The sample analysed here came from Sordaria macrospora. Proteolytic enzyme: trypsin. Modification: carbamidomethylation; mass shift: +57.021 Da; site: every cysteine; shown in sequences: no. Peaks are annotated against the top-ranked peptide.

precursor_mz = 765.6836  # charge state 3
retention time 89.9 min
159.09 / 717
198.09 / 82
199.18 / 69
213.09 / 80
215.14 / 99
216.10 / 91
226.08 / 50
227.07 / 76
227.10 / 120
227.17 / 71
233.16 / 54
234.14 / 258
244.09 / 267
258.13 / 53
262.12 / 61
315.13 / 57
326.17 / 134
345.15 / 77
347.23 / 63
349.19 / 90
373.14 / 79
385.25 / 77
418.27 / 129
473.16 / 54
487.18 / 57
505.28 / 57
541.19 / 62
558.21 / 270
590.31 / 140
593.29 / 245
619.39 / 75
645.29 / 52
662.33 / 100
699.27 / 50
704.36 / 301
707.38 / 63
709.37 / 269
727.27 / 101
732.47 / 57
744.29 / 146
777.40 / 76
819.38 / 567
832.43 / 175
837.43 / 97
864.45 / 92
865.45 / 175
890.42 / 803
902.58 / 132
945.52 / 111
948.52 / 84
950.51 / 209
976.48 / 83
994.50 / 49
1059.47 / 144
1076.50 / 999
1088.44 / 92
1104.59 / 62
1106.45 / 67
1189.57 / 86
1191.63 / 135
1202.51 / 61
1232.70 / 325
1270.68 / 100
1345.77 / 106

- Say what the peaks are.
  - y2, 234.14
- y3, 347.23
- y4, 418.27
- y6, 590.31
- y7, 704.36
- y8, 819.38
- y9, 890.42
- y10, 1076.50
- b2, 244.09
- b3, 373.14
- b4, 487.18
- b5, 558.21
- b6, 744.29
- b9, 1106.45
- y10-NH3, 1059.47
- b2-H2O, 226.08
- b2-NH3, 227.07
- b5-NH3, 541.19
- b6-NH3, 727.27
- b9-H2O, 1088.44
- b10-NH3, 1202.51
- a2, 216.10
- int. TL, 215.14
- int. AW, 258.13
- int. FN, 262.12
- int. ENA, 315.13
- immonium W, 159.09

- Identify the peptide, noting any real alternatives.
  1. DQENAWFNTLWADNGDAISK | 0.99